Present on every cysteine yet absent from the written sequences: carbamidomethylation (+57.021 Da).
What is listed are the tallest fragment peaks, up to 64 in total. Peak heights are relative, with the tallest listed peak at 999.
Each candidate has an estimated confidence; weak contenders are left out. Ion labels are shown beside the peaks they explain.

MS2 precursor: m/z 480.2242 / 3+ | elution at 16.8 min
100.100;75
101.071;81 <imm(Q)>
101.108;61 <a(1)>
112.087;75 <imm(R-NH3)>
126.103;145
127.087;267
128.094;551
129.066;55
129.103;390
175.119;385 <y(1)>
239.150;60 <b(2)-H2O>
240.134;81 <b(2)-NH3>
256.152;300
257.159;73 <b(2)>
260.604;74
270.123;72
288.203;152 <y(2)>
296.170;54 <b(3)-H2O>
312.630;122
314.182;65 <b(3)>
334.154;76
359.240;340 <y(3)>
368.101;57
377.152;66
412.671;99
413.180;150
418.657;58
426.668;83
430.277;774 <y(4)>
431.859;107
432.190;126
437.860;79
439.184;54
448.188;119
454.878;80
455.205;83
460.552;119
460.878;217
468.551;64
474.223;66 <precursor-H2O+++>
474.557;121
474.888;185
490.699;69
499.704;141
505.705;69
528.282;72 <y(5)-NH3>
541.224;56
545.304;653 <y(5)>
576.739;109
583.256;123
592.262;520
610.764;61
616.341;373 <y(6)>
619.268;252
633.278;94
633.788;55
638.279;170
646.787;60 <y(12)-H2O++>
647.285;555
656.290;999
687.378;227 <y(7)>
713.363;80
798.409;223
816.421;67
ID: KQGKQEAADAALR + an iron(III) ion in place of three protons (+52.911 Da) (site open)
Probability: 0.90
Source protein: Double-stranded RNA-specific adenosine deaminase (ADAR, P55265) | Residues: 778-790 | Taxon: Homo sapiens | Neutral mass: 1437.651 Da

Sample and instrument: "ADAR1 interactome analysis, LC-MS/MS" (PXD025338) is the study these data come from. The sample analysed here came from Homo sapiens. Recorded for this sample: strain: HEK-293T; material: cells. Enzyme: trypsin. Fragmentation by HCD; spectra measured on Q Exactive.